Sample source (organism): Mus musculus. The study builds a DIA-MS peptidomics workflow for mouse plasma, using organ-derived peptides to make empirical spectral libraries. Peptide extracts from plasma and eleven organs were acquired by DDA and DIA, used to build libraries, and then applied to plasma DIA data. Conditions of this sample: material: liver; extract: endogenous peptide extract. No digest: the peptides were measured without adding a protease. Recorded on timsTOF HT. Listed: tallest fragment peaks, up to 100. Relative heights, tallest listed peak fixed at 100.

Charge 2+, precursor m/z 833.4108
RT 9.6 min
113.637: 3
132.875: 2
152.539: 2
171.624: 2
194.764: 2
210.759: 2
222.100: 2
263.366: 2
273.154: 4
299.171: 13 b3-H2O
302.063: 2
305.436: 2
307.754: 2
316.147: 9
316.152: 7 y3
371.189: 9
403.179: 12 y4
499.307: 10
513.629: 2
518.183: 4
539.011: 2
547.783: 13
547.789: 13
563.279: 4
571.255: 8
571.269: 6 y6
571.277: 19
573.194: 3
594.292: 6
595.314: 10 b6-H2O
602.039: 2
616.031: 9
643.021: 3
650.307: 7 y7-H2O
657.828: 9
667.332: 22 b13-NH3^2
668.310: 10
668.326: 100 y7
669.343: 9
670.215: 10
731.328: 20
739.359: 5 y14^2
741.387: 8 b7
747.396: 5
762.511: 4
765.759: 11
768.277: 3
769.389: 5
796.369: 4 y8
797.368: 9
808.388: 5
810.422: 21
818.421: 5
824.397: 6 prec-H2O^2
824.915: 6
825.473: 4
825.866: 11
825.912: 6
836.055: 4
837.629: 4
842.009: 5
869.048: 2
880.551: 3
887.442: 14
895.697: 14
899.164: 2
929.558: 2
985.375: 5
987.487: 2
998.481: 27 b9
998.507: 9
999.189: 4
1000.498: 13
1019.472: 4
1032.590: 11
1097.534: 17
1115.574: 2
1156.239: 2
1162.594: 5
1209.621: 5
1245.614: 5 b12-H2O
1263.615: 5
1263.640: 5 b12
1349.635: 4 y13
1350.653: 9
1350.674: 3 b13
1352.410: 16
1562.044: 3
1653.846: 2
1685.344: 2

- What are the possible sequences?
  STKPQAQEQPPASPEA (confidence 0.99)

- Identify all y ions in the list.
  y3, y4, y6, y7, y8, y13 and y14.